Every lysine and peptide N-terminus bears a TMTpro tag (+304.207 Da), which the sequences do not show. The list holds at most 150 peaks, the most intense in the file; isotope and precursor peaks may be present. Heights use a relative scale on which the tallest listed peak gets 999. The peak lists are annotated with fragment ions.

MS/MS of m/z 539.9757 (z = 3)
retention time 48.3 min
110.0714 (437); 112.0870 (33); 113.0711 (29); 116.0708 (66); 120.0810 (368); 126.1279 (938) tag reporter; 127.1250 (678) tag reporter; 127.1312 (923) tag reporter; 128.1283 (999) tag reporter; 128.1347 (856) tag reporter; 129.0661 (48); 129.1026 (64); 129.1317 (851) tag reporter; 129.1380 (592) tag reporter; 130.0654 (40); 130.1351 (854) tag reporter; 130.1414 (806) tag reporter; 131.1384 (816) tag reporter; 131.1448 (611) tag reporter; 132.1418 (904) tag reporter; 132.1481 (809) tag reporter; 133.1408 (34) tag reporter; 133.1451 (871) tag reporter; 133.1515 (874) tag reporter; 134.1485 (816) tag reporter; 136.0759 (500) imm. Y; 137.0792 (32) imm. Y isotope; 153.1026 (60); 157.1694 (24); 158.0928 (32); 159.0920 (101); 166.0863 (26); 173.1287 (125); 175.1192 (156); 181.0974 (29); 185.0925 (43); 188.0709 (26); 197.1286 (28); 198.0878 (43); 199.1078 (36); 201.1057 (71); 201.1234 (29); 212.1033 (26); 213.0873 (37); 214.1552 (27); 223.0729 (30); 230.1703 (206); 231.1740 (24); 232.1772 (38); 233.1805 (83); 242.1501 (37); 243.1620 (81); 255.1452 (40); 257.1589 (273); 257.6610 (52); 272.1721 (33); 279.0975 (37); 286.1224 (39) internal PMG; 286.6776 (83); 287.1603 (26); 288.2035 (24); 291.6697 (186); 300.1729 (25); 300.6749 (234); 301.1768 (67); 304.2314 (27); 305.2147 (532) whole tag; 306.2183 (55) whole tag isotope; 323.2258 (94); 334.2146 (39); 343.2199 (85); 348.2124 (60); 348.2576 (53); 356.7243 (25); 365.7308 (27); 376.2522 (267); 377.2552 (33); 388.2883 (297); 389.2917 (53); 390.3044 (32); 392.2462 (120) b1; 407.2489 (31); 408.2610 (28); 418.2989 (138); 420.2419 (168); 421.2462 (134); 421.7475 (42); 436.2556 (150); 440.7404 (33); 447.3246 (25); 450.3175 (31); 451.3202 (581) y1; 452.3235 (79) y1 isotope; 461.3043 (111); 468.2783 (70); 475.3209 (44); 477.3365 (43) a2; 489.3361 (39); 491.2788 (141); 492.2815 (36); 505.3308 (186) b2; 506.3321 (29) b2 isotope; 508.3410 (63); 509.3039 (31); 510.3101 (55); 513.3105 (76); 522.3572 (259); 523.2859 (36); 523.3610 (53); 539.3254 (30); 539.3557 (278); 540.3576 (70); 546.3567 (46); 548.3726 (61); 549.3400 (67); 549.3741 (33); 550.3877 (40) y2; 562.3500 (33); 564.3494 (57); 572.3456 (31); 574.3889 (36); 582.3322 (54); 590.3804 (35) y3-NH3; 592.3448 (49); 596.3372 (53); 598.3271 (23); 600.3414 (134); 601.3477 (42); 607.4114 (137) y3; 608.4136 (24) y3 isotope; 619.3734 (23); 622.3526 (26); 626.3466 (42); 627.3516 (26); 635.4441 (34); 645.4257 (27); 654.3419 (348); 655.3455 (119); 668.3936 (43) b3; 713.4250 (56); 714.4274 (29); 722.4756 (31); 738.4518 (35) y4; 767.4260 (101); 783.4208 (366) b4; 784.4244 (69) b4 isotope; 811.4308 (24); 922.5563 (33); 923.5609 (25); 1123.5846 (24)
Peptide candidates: {"SIYDPMGVK": "near certain, 99%"}
Mods: only the fixed ones
Chemical formula: C61[13C]14H122N12[15N]4O20S
Theoretical neutral mass: 1616.9093 Da
Mass error: -2.5 ppm
Explained intensity: 65%
Backbone bonds with an ion: 8 of 8
Protein: Protein TASOR (TASOR, Q9UK61)
Taxon: Homo sapiens
Neutral mass: 1616.905 Da

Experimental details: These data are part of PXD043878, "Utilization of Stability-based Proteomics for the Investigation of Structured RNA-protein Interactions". Source organism: Homo sapiens. Recorded for this sample: strain: LNCaP; material: nuclear lysate. The proteins had been digested by trypsin. Instrument = Orbitrap Exploris 480; fragmentation = HCD.